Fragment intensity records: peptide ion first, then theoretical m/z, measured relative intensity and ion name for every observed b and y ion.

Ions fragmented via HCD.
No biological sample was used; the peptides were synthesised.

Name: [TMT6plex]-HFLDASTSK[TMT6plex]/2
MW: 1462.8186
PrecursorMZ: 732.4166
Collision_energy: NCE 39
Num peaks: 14
367.2291 999 b1
376.2757 519 y1
463.3078 320 y2
514.2975 490 b2
564.3555 210 y3
627.3816 220 b3
651.3875 310 y4
722.4246 679 y5
742.4086 779 b4
813.4457 200 b5
837.4515 360 y6
900.4777 130 b6
950.5356 380 y7
1097.6040 400 y8

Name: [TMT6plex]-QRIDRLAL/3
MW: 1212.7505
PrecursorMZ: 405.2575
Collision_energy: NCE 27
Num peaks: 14
132.1019 703 y1
203.1390 278 y2
257.6686 721 b2^2+
314.2106 92 b3^2+
350.7213 55 y6^2+
358.2288 148 b1
371.7241 999 b4^2+
428.7718 240 y7^2+
449.7747 148 b5^2+
472.3242 351 y4
506.3167 19 b6^2+
541.8352 55 b7^2+
587.3511 296 y5
700.4352 204 y6

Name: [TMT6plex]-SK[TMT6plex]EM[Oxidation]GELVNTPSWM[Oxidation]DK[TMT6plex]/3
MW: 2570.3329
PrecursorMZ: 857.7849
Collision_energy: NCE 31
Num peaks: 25
376.2757 529 y1
402.2550 118 b3^2+
412.7123 59 y4^2+
491.3027 176 y2
504.7547 764 y6^2+
555.2786 176 y7^2+
568.8047 470 b6^2+
625.3467 646 b7^2+
638.3381 235 y3
674.8810 764 b8^2+
731.9024 764 b9^2+
782.4263 881 b10^2+
824.4174 176 y4
874.4687 59 b12^2+
911.4494 176 y5
1008.5022 999 y6
1098.5396 59 b15^2+
1109.5498 118 y7
1136.6022 59 b6
1223.5928 294 y8
1249.6863 118 b7
1322.6613 59 y9
1348.7546 118 b8
1462.7976 118 b9
1563.8452 118 b10

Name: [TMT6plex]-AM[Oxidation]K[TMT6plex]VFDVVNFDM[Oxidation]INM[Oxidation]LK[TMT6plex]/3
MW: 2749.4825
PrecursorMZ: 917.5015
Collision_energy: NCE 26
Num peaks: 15
376.2757 333 y1
489.3598 111 y2
526.3224 111 b5^2+
583.8358 999 b6^2+
633.3701 333 b7^2+
636.3952 222 y3
682.9042 666 b8^2+
739.9257 444 b9^2+
750.4381 444 y4
813.4599 333 b10^2+
870.9734 666 b11^2+
944.4911 333 b12^2+
1001.0331 333 b13^2+
1010.5576 111 y6
1188.1143 111 b16^2+

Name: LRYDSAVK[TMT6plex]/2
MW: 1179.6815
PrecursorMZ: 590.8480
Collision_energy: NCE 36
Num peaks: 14
270.1924 250 b2
376.2757 729 y1
433.2558 50 b3
456.2554 20 y6^2+
475.3441 320 y2
534.3060 80 y7^2+
546.3813 240 y3
548.2827 769 b4
633.4133 999 y4
635.3148 70 b5
706.3519 90 b6
748.4402 310 y5
805.4203 140 b7
911.5035 629 y6

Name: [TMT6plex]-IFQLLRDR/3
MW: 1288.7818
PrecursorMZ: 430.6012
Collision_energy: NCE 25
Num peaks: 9
175.1190 513 y1
290.1459 27 y2
343.2543 54 b1
474.2747 54 y7^2+
490.3227 81 b2
500.8289 27 b6^2+
558.3423 999 b7^2+
618.3813 135 b3
731.4653 54 b4

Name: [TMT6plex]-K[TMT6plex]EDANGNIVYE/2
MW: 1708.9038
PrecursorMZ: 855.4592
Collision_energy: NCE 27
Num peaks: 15
311.1237 140 y2
410.1922 20 y3
508.7925 30 b5^2+
537.3032 30 b6^2+
587.4281 10 b1
594.3246 669 b7^2+
650.8667 949 b8^2+
700.4009 999 b9^2+
716.4707 10 b2
781.9326 210 b10^2+
831.4976 60 b3
1016.5777 10 b5
1187.6421 40 b7
1300.7262 30 b8
1399.7946 30 b9

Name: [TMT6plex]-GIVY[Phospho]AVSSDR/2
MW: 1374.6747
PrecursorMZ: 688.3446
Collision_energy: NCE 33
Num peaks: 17
175.1190 999 y1
287.1917 230 b1
290.1459 110 y2
377.1779 220 y3
400.2757 340 b2
464.2100 260 y4
499.3441 210 b3
563.2784 90 y5
634.3155 80 y6
742.3738 150 b4
813.4109 300 b5
877.3452 90 y7
912.4793 380 b6
976.4136 240 y8
999.5114 110 b7
1089.4976 90 y9
1201.5703 420 b9